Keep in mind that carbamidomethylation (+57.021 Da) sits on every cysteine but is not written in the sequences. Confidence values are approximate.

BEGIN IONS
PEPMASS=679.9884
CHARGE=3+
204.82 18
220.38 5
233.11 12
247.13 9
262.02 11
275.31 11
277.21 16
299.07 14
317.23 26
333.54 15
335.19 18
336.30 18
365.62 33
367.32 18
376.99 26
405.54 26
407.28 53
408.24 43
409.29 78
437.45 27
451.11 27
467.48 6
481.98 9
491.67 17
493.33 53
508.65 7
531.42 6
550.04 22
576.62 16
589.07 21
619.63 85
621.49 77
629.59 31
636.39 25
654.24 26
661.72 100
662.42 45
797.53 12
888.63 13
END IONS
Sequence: GM(+15.99)GM(+15.99)LNLEIGGDAGGRIGCK (0.90)
Elemental formula: C81H140N26O29S3
Calculated monoisotopic mass: 2036.9442 Da
Error: -0.4 ppm
Explained intensity: 14%
Stretches of unproven order: G1-M4, L5-N6, L7-G11, D12-G15, R16-K20
Marked peaks: y_5++ at 317.23; y_9++ at 467.48; b_4 at 409.29; b_6 at 636.39; b_3 or b_5++ at 262.02

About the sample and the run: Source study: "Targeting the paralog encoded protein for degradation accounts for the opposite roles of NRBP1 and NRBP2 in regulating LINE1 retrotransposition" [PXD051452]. The biological material was derived from Homo sapiens. The sample: strain: MCF-7; material: cells; extract: immunoprecipitate, in-gel trypsin digest. Protease used: trypsin. Low-resolution MS/MS; allow 0.5 m/z on fragment masses.